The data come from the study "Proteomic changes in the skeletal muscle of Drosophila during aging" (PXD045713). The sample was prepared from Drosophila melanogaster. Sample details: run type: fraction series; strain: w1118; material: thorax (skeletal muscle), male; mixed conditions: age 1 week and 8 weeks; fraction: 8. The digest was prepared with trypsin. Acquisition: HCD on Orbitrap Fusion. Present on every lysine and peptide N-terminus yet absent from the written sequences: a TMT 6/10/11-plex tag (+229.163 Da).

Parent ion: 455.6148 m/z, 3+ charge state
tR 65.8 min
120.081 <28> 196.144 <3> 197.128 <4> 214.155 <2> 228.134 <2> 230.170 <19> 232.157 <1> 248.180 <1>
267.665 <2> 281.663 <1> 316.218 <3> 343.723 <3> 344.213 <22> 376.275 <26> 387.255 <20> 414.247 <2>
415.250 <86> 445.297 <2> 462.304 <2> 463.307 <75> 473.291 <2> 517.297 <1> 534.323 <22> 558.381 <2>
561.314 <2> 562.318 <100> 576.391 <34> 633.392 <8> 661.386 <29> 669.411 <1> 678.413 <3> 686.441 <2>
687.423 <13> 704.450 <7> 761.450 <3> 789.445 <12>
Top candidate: NAFVQLSK
Conf.: 99%
Next best: none close
Formula: C57[13C]8H107N13[15N]2O16
Precursor mass error: -0.3 ppm
Intensity explained: 95%
Source protein: DnaJ-like protein 60 (DnaJ-60, P92029)
Residues: 44-51
Stretches of unproven order: none
Peak assignments:
120.081 <28>[imm F] 196.144 <3>[none] 197.128 <4>[none] 214.155 <2>[none] 228.134 <2>[int(VQ)] 230.170 <19>[intact tag] 232.157 <1>[y(2) 2+] 248.180 <1>[none]
267.665 <2>[none] 281.663 <1>[none] 316.218 <3>[a(1)] 343.723 <3>[y(4)-H2O 2+] 344.213 <22>[b(1)] 376.275 <26>[y(1)] 387.255 <20>[a(2)] 414.247 <2>[none]
415.250 <86>[b(2)] 445.297 <2>[y(2)-H2O] 462.304 <2>[none] 463.307 <75>[y(2)] 473.291 <2>[none] 517.297 <1>[none] 534.323 <22>[a(3)] 558.381 <2>[y(3)-H2O]
561.314 <2>[none] 562.318 <100>[b(3)] 576.391 <34>[y(3)] 633.392 <8>[a(4)] 661.386 <29>[b(4)] 669.411 <1>[none] 678.413 <3>[none] 686.441 <2>[y(4)-H2O]
687.423 <13>[y(4)-NH3] 704.450 <7>[y(4)] 761.450 <3>[a(5)] 789.445 <12>[b(5)]